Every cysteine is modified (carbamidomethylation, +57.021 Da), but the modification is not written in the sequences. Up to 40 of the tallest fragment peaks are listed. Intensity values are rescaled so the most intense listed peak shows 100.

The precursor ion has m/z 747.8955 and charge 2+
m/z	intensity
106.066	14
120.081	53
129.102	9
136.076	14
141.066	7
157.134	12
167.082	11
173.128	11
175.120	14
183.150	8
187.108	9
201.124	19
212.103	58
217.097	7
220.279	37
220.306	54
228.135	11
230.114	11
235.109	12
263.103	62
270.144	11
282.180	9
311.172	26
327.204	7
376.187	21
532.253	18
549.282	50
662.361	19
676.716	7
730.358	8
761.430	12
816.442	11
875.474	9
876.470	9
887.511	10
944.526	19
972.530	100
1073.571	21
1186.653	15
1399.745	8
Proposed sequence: FDLFPNVLPYNR (firm)
Mods: none | Precursor error: +6.5 ppm | Share of listed intensity explained: 59% | Bonds covered: 8 of 11 | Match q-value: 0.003 | Protein: Serine/threonine protein kinase VPS15, putative (PF3D7_0823000, Q8IB64) | Protein positions: 92-103 | Taxon: Plasmodium falciparum | Observed mass: 1493.776 Da | Cleavage: one end was not made by the enzyme | Order taken from the database: F1-D2, P9-N11
Peak labels:
106.066	14	unassigned
120.081	53	F immonium
129.102	9	unassigned
136.076	14	Y immonium
141.066	7	unassigned
157.134	12	unassigned
167.082	11	unassigned
173.128	11	unassigned
175.120	14	y1
183.150	8	unassigned
187.108	9	unassigned
201.124	19	unassigned
212.103	58	internal PN
217.097	7	unassigned
220.279	37	unassigned
220.306	54	unassigned
228.135	11	unassigned
230.114	11	unassigned
235.109	12	a2
263.103	62	b2
270.144	11	unassigned
282.180	9	unassigned
311.172	26	internal PNV
327.204	7	internal NVL
376.187	21	b3
532.253	18	y4-17
549.282	50	y4
662.361	19	y5
676.716	7	unassigned
730.358	8	unassigned
761.430	12	y6
816.442	11	unassigned
875.474	9	y7
876.470	9	y7 iso1
887.511	10	unassigned
944.526	19	unassigned
972.530	100	y8
1073.571	21	unassigned
1186.653	15	unassigned
1399.745	8	unassigned

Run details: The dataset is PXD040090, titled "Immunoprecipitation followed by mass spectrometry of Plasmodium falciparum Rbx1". This one is from Plasmodium falciparum 3D7. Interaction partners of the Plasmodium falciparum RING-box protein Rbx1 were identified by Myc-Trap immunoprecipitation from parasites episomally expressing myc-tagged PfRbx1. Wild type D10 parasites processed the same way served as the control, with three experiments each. Conditions of this sample: treatment: Myc-Trap immunoprecipitation; extract: anti-Myc immunoprecipitate eluate. Peptides were produced with trypsin as the protease. How were the spectra acquired? On Q Exactive HF, using HCD.